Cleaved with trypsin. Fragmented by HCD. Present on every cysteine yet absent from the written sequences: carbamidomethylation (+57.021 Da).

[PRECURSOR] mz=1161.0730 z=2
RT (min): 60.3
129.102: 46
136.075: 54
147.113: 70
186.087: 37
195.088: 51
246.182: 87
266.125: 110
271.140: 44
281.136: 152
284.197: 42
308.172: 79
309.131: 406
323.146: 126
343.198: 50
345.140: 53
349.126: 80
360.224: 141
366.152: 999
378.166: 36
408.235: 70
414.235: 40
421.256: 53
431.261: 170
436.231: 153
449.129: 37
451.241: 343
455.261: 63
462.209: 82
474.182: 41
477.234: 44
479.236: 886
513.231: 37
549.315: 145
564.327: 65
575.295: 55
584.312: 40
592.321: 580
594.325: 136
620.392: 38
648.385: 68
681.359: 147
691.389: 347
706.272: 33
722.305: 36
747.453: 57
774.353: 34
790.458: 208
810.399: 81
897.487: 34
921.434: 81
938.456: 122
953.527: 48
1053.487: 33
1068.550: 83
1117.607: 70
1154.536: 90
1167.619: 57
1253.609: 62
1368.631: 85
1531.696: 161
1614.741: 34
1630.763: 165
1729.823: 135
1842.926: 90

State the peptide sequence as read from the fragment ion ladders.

Since the precursor at m/z 1161.0730 has charge 2+, its neutral mass is 2320.131 Da.

Reading from the C-terminal end, the y series starts at water plus a proton (19.018):
y1 147.113: +128.095 = K
y2 246.182: +99.069 = V
y3 360.224: +114.042 = N
y4 431.261: +71.037 = A
y5 594.325: +163.064 = Y
y6 681.359: +87.034 = S
y7 810.399: +129.040 = E
y8 938.456: +128.057 = Q
y9 1053.487: +115.031 = D
y10 1154.536: +101.049 = T
y11 1253.609: +99.073 = V
y12 1368.631: +115.022 = D
y13 1531.696: +163.065 = Y
y14 1630.763: +99.067 = V
y15 1729.823: +99.060 = V
y16 1842.926: +113.103 = L/I
Gap from the last y ion to MH+: 478.21 = a gap that this step does not resolve

The b series is read from the N-terminus and starts from a proton (1.007):
b 309.131: +308.124 = a gap that this step does not resolve
b 366.152: +57.021 = G
b 479.236: +113.084 = L/I
b 592.321: +113.085 = L/I
b 691.389: +99.068 = V
b 790.458: +99.069 = V
b 953.527: +163.069 = Y
b 1068.550: +115.023 = D
b 1167.619: +99.069 = V

Partial sequence: <308.124>GLLVVYDVTDQESYANVK. L = Leu or Ile.

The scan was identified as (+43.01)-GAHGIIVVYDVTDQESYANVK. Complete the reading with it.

308.124 = (+43.01)-GAH (calculated 308.123)
Calculated mass 2320.134 Da; observed 2320.131 Da.

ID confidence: 99%
Labelled peaks: 366.15 -> b4+, 479.24 -> b5+, 592.32 -> b6+, 309.13 -> b3+, 691.39 -> b7+, 451.24 -> a5+, 790.46 -> b8+, 431.26 -> y4+, 1630.76 -> y14+, 1531.70 -> y13+, 281.14 -> a3+, 681.36 -> y6+, 360.22 -> y3+, 594.33 -> y5+, 1729.82 -> y15+, 938.46 -> y8+, 266.13 -> internal-AHG, 1154.54 -> y10+, 1842.93 -> y16+, 246.18 -> y2+, 1368.63 -> y12+, 1068.55 -> b10+, 810.40 -> y7+, 921.43 -> y8-NH3+, 308.17 -> internal-HGI, 147.11 -> y1+, 564.33 -> a6+, 1253.61 -> y11+, 1167.62 -> b11+, 136.08 -> imm Y, 421.26 -> internal-HGII, 345.14 -> internal-TDQ, 195.09 -> internal-HG, 343.20 -> y3-NH3+, 953.53 -> b9+, 129.10 -> y1-H2O+, 477.23 -> internal-VVYD, 284.20 -> internal-GII, 474.18 -> internal-TDQE, 414.24 -> y4-NH3+, 584.31 -> b11++, 186.09 -> internal-AN, 378.17 -> internal-VYD, 1053.49 -> y9+